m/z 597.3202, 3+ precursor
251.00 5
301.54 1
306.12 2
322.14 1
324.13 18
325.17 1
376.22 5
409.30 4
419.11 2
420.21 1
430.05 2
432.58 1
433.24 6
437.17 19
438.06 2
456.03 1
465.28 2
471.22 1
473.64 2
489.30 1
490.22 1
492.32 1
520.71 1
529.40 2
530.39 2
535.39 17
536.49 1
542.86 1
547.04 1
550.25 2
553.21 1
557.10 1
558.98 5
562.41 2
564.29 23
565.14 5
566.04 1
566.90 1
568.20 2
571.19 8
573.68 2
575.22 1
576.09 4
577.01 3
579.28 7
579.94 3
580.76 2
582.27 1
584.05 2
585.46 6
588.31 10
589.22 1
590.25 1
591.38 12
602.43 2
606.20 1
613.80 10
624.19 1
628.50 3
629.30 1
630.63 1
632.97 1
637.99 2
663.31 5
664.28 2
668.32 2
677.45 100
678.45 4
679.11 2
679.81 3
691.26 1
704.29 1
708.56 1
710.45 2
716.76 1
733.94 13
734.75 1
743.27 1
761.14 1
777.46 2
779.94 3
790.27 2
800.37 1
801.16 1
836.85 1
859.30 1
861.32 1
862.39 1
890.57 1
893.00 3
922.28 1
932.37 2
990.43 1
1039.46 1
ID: DAHIPVVEEHVMGK[+229.1629] 0.99
Precursor error: -0.4 ppm; Backbone bonds with an ion: 8 of 13; Source protein: Microtubule-associated protein 2 (MAP2, P11137); Position in protein: 393-406; Species: Homo sapiens; Measured neutral mass: 1788.939 Da; Residues whose order the peaks leave open: D1-A2, P5-V6, V7-H10
Assigned peaks: 306.12 -> b3-H2O, 324.13 -> b3, 376.22 -> y1, 433.24 -> y2, 437.17 -> b4, 438.06 -> b4 isotope, 535.39 -> y12+++, 564.29 -> y3, 565.14 -> y3 isotope, 579.28 -> y8++, 591.38 -> p-H2O+++, 613.80 -> b11++, 663.31 -> y4, 664.28 -> y4 isotope, 677.45 -> y10++, 733.94 -> y11++

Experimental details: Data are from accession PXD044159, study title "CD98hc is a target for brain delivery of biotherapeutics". Sample from Homo sapiens. Protease used: trypsin. Fragmentation by CID; spectra measured on Orbitrap Fusion. Fragment masses are of low resolution, good to about 0.5 m/z.